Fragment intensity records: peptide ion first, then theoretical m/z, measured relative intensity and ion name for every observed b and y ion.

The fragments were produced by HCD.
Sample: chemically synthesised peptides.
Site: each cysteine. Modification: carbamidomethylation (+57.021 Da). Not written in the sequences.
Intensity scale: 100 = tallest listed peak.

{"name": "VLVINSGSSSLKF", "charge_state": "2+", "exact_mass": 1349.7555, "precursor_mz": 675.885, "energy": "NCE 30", "peak_mz": [166.086, 213.160, 294.181, 312.228, 425.312, 494.297, 725.383, 812.415, 926.458, 1039.542, 1138.610], "RelativeIntensity": [14, 100, 10, 44, 5, 5, 10, 21, 66, 59, 43], "label": ["y1", "b2", "y2", "b3", "b4", "y4", "y7", "y8", "y9", "y10", "y11"]}

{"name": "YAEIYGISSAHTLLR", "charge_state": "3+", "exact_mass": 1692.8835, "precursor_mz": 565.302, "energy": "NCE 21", "peak_mz": [175.119, 235.108, 364.150, 399.235, 442.751, 477.234, 499.293, 502.335, 527.804, 609.336, 639.394, 640.298, 665.878, 710.431, 730.399, 765.917, 797.463, 884.495, 1054.600], "RelativeIntensity": [1, 45, 30, 2, 11, 11, 5, 2, 43, 95, 3, 4, 45, 1, 100, 28, 2, 6, 1], "label": ["y1", "b2", "b3", "y7^2+", "y8^2+", "b4", "y9^2+", "y4", "y10^2+", "y11^2+", "y5", "b5", "y12^2+", "y6", "y13^2+", "y14^2+", "y7", "y8", "y10"]}

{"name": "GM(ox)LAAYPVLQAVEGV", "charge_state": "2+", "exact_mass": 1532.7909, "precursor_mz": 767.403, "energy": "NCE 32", "peak_mz": [118.086, 175.108, 205.064, 304.150, 318.148, 389.185, 403.219, 460.222, 474.256, 602.314, 623.286, 715.398, 819.407, 911.520, 932.491, 1060.550, 1074.583, 1131.587], "RelativeIntensity": [63, 55, 100, 53, 69, 49, 15, 58, 12, 24, 67, 12, 44, 58, 25, 15, 15, 24], "label": ["y1", "y2", "b2", "y3", "b3", "b4", "y4", "b5", "y5", "y6", "b6", "y7", "b8", "y9", "b9", "b10", "y10", "b11"]}

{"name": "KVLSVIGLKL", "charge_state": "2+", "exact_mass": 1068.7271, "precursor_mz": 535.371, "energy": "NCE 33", "peak_mz": [132.102, 228.171, 260.197, 341.255, 373.281, 428.287, 430.302, 527.355, 543.386, 640.439, 642.455, 697.461, 729.487, 810.545, 842.571, 941.639], "RelativeIntensity": [3, 17, 65, 14, 7, 3, 34, 28, 28, 10, 10, 31, 45, 52, 100, 41], "label": ["y1", "b2", "y2", "b3", "y3", "b4", "y4", "b5", "y5", "b6", "y6", "b7", "y7", "b8", "y8", "y9"]}

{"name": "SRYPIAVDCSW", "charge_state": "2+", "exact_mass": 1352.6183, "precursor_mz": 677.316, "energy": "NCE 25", "peak_mz": [205.097, 244.140, 292.129, 344.692, 394.227, 407.204, 451.740, 452.160, 504.257, 531.755, 567.187, 575.271, 617.341, 666.255, 688.378, 737.292, 787.446, 850.376, 902.473, 947.429, 1062.504, 1110.492, 1149.536], "RelativeIntensity": [50, 8, 57, 2, 9, 12, 8, 17, 1, 4, 25, 6, 53, 10, 44, 15, 100, 2, 48, 9, 41, 6, 64], "label": ["y1", "b2", "y2", "b6^2+", "b7^2+", "b3", "b8^2+", "y3", "b4", "b9^2+", "y4", "b10^2+", "b5", "y5", "b6", "y6", "b7", "y7", "b8", "y8", "b9", "y9", "b10"]}

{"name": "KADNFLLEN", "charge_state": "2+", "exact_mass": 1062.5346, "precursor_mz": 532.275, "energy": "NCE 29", "peak_mz": [133.061, 262.103, 315.166, 345.184, 375.187, 401.727, 429.209, 488.271, 576.278, 635.340, 689.362, 749.383, 802.446, 931.488], "RelativeIntensity": [100, 30, 5, 9, 15, 1, 5, 6, 24, 2, 66, 5, 85, 62], "label": ["y1", "y2", "b3", "b6^2+", "y3", "b7^2+", "b4", "y4", "b5", "y5", "b6", "y6", "b7", "b8"]}

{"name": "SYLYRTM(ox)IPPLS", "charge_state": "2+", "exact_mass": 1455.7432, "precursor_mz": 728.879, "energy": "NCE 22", "peak_mz": [251.103, 316.187, 364.187, 413.239, 466.221, 522.763, 526.324, 571.289, 603.831, 619.816, 676.358, 683.351, 930.508, 931.434, 1044.518, 1093.571, 1141.571, 1206.655], "RelativeIntensity": [8, 4, 5, 100, 1, 4, 3, 22, 3, 20, 36, 3, 3, 3, 73, 5, 1, 3], "label": ["b2", "y3", "b3", "y4", "b7^2+", "b8^2+", "y5", "b9^2+", "y10^2+", "b10^2+", "b11^2+", "b5", "y8", "b7", "b8", "y9", "b9", "y10"]}

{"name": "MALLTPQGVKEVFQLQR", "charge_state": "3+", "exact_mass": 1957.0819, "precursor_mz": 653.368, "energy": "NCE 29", "peak_mz": [175.119, 203.085, 303.178, 316.169, 429.253, 544.320, 602.346, 666.375, 691.389, 714.902, 765.425, 790.457, 821.967, 878.509, 914.028, 919.500, 1047.595, 1203.684], "RelativeIntensity": [6, 51, 2, 32, 4, 3, 2, 5, 12, 100, 96, 6, 53, 59, 29, 8, 7, 3], "label": ["y1", "b2", "y2", "b3", "b4", "y4", "y10^2+", "y11^2+", "y5", "y12^2+", "y13^2+", "y6", "y14^2+", "y15^2+", "y16^2+", "y7", "y8", "y10"]}

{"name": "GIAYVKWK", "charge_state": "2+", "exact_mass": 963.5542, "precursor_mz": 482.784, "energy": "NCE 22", "peak_mz": [147.113, 171.113, 242.150, 333.192, 362.213, 397.732, 405.213, 454.274, 461.287, 504.282, 560.355, 723.419, 794.456, 818.456], "RelativeIntensity": [8, 66, 32, 11, 10, 100, 7, 8, 14, 7, 28, 40, 95, 5], "label": ["y1", "b2", "b3", "y2", "y5^2+", "y6^2+", "b4", "y7^2+", "y3", "b5", "y4", "y5", "y6", "b7"]}

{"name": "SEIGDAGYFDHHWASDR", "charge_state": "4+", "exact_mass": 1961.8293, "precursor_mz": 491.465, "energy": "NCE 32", "peak_mz": [175.119, 217.082, 290.146, 330.166, 377.178, 386.180, 387.187, 390.841, 445.195, 448.215, 454.710, 487.881, 512.223, 545.231, 582.925, 585.757, 634.294, 667.289, 695.800, 731.318, 771.353, 788.832, 817.343, 908.412, 1023.439, 1170.508], "RelativeIntensity": [62, 100, 5, 4, 17, 24, 4, 4, 6, 41, 52, 13, 20, 7, 4, 66, 67, 40, 90, 59, 48, 30, 72, 18, 13, 9], "label": ["y1", "b2", "y2", "b3", "y3", "y6^2+", "b4", "y9^3+", "y10^3+", "y4", "y7^2+", "y12^3+", "y8^2+", "y14^3+", "y15^3+", "y9^2+", "y5", "y10^2+", "y11^2+", "y12^2+", "y6", "y13^2+", "y14^2+", "y7", "y8", "y9"]}